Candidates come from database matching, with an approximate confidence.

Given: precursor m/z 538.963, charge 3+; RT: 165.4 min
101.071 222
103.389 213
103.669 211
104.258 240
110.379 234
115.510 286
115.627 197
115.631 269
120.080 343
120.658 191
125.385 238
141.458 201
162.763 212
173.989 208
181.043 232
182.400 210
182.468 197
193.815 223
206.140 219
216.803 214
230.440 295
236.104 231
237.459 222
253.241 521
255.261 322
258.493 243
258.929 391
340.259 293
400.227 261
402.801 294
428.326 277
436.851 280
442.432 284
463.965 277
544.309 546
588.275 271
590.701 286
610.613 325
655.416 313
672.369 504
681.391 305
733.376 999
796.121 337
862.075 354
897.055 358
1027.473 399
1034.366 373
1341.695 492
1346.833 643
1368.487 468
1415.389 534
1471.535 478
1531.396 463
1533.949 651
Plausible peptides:
- (+229.16)-WQQPLFWQPR (confidence 90%)
Mods: a TMT 6/10/11-plex tag on the N-terminus
Formula: C76[13C]4H112N19[15N]O16
Theoretical neutral mass: 1613.8670 Da
Share of listed intensity explained: 16%
Cleavages seen: 4 of 9
Taxon: Mytilus galloprovincialis
Measured neutral mass: 1613.867 Da
Order not fixed by the main ion series: W1-Q2, P4-L5, F6-W7, Q8-R10
Assigned peaks: 101.07 = Q immonium, 120.08 = F immonium, 400.23 = y3, 544.31 = b2, 672.37 = b3, 733.38 = y5

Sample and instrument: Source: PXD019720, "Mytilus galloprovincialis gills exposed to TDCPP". This one is from Mytilus galloprovincialis. Sample details: run type: fraction series; material: gills; mixed conditions: control, solvent control (acetone) and TDCPP 10 µg/L at 7 and 28 days; extract: high pH reversed-phase peptide fraction; fraction: fraction 8. Proteins were proteolysed with trypsin. Spectra were acquired on LTQ Orbitrap Elite.